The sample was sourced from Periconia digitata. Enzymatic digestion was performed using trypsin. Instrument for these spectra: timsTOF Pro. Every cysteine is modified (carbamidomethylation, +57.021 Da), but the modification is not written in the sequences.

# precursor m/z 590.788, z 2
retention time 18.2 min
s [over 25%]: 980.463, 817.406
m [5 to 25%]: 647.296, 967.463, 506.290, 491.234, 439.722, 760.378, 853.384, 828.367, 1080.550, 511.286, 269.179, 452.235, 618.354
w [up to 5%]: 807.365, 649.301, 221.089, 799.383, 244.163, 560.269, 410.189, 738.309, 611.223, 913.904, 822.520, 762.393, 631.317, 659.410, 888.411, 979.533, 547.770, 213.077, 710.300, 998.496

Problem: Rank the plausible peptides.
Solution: SIYGLSNDSPK (almost certain)

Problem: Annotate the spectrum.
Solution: 244.163 y2, 560.269 y5, 647.296 y6, 760.378 y7, 817.406 y8, 980.463 y9, 799.383 y8-H2O, 221.089 internal YG